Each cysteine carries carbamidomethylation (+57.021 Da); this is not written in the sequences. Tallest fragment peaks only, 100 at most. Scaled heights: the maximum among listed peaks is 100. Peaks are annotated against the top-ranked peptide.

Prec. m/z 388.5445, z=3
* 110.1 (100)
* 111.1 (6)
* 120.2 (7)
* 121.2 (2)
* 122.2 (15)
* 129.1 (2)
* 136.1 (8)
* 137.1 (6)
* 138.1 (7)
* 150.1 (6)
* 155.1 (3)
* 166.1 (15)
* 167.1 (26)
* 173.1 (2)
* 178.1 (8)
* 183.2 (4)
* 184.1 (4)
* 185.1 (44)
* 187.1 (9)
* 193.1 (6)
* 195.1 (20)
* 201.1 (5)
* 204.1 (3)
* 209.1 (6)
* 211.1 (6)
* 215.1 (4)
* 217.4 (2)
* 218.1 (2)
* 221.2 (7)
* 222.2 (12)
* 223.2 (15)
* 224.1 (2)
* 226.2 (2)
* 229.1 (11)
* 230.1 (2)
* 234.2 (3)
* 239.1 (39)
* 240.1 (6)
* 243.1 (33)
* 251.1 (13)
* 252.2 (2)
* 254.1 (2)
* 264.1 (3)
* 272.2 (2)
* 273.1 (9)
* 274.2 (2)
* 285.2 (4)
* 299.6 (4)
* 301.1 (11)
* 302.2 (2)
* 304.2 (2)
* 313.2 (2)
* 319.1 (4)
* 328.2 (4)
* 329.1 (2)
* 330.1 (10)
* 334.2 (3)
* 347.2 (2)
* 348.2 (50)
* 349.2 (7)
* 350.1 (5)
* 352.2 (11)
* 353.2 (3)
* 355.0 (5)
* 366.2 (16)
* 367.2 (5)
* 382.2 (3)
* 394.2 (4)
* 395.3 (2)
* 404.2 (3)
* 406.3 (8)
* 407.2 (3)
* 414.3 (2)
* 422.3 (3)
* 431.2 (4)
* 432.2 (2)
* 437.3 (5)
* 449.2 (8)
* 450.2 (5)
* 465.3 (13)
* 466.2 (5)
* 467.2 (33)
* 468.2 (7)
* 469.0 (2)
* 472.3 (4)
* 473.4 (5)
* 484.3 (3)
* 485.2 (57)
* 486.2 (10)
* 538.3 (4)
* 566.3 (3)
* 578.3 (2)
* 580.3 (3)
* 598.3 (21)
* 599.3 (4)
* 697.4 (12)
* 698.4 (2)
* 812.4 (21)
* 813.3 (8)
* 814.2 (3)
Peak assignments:
185.1  y1+ +R[Label:13C(6)15N(4)]
348.2  y2+ +Y
485.2  y3+ +H
243.1  y3++
598.3  y4+ +I
697.4  y5+ +V
812.4  y6+ +D
239.1  b2+ +TH
352.2  b3+ +I
566.3  b5+ +DV
273.1  b7+++ +IH
167.1  y1-H2O+
330.1  y2-H2O+
334.2  b3-H2O+
211.1  a2+
467.2  b4+ or y3-H2O+
110.1  imm(H)
136.1  imm(Y)
353.2  b3+ iso1
486.2  y3+ iso1
599.3  y4+ iso1
698.4  y5+ iso1
813.3  y6+ iso1
First choice: THIDVIHYR[Label:13C(6)15N(4)] - 99%
Mods: a heavy SILAC label on R9
Molecular formula: C46[13C]6H80N12[15N]4O14
Monoisotopic mass: 1162.6123 Da
Share of listed intensity explained: 56%
Protein match: DNA replication licensing factor MCM4 (MCM4, P33991)
Protein positions: 414-422
Species: Homo sapiens

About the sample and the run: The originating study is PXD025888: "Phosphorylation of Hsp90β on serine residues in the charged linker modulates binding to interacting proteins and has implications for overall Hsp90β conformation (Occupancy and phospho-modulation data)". The sample comes from Homo sapiens. Acquired on Orbitrap Fusion. MS2 resolution: low (0.5 m/z tolerance).